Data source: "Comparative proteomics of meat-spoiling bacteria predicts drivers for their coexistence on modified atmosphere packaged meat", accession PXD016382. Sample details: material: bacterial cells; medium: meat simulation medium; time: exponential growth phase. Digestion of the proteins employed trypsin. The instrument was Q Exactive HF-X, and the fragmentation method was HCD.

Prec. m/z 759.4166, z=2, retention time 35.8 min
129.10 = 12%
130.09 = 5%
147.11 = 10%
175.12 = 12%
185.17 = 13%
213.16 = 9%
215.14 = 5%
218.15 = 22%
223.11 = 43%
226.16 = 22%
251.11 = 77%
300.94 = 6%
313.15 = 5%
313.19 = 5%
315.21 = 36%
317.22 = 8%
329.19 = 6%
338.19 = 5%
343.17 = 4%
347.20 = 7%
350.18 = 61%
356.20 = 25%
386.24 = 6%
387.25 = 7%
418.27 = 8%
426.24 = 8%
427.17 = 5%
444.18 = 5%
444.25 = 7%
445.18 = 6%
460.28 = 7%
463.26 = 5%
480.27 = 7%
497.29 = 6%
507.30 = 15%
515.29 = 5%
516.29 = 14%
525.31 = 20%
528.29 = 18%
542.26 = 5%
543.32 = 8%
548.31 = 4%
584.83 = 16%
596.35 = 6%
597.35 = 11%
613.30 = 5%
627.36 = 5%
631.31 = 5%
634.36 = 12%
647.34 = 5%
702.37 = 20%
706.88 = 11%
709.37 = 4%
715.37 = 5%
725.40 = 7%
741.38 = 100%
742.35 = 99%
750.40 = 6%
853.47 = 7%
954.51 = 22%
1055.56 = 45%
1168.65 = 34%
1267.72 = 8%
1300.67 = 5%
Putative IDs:
1. SYVLTTQQHLEAK | near certain, 99%
Modifications: none
Monoisotopic mass: 1516.7886 Da
Precursor mass error: +19.8 ppm
Intensity explained: 49%
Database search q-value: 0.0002
From protein: Dihydrofolate reductase (CNY62_05085, A0A1D2LP81)
Protein's organism: Brochothrix thermosphacta
Peak annotations: y1 147.11 | y2 218.15 | y3 347.20 | y4 460.28 | y5 597.35 | y6 725.40 | y7 853.47 | y8 954.51 | y9 1055.56 | y9++ 528.29 | y10 1168.65 | y10++ 584.83 | y11 1267.72 | y11++ 634.36 | b2 251.11 | b3 350.18 | b4 463.26 | b11 1300.67 | y1-H2O 129.10 | y1-NH3 130.09 | y3-H2O 329.19 | y12-H2O++ 706.88 | a2 223.11 | precursor-H2O++ 750.40 | int VL-CO 185.17 | int VL 213.16 | int LT 215.14 | int LTTQ 444.25